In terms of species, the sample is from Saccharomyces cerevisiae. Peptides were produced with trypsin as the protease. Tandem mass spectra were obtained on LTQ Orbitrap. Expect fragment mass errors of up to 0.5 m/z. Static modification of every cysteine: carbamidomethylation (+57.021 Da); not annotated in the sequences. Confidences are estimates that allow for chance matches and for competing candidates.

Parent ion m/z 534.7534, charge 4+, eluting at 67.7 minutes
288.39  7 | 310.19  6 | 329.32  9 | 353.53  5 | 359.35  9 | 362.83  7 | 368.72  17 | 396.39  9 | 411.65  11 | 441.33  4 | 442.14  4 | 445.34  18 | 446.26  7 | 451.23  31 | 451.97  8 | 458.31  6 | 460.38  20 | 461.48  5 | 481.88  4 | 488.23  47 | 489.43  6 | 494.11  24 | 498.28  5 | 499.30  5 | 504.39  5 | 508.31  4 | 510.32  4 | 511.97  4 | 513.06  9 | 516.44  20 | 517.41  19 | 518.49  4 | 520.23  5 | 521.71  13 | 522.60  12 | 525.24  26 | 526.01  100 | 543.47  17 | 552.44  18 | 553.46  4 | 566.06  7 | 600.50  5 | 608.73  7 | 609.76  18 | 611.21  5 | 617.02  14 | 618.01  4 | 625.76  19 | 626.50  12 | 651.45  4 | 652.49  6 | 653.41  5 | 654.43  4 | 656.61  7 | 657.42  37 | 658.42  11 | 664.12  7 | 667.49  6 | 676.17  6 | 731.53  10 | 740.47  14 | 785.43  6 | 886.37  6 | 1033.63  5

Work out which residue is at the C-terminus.
It is lysine (K).

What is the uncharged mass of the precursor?
2134.984 Da, from (m/z − 1.00728) × 4.

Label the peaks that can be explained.
  657.42 y5
  329.32 y5^2
  785.43 y6
  886.37 y7
  1033.63 y8
  609.76 y10^2
  396.39 b7^2
  460.38 b8^2
  552.44 b10^2
  368.72 b10^3
  625.76 b11^2
  451.23 b12^3
  740.47 b13^2
  494.11 b13^3
  617.02 b11-H2O^2
  658.42 y5+i

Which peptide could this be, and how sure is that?
- HGHNETDQPSFTQPLMYK[Label:13C(6)] | 99%

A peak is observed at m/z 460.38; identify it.
m/z 460.38 is assigned as b8^2, that is, the first 8 residues (HGHNETDQ), charge 2+.